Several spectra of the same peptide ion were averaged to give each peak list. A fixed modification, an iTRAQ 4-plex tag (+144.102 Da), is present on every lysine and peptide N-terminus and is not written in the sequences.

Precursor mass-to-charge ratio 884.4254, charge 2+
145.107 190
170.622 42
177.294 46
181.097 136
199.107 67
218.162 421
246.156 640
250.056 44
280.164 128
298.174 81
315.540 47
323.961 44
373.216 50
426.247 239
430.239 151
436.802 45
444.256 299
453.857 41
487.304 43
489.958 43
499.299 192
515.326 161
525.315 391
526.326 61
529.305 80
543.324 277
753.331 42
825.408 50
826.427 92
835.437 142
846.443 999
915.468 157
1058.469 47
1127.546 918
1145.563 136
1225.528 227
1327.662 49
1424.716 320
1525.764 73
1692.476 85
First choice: TPTVPDS[+79.9663]PGYVGPTR
Reliability: 0.99
Elemental formula: C72[13C]3H119N19[15N]O27P | Calculated monoisotopic mass: 1766.8362 Da | Backbone bonds with an ion: 7 of 14 | Source protein: Protein MTSS 2 (Mtss2, Q6P9S0) | Position in protein: 558-572 | Species: Mus musculus | Residues whose order the peaks leave open: P2-T3, P5-S7, P8-Y10, P13-R15
Annotation:
145.107,intact tag
181.097,int(PT-H2O)
199.107,int(PT)
218.162,a1
246.156,b1
280.164,int(PTV-H2O)
298.174,int(PTV)
373.216,y3
426.247,b3-H2O
430.239,y4
444.256,b3
515.326,a4
525.315,b4-H2O
526.326,b4-H2O iso1
529.305,y5
543.324,b4
753.331,y14-NH3(2+)
835.437,prec-H3PO4(2+)
846.443,y8
915.468,y9-H3PO4
1058.469,b9-H2O
1127.546,y11-H3PO4
1225.528,y11
1327.662,y13-H3PO4
1424.716,y14-H3PO4

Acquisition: Species of origin: Mus musculus. Fragmentation by HCD.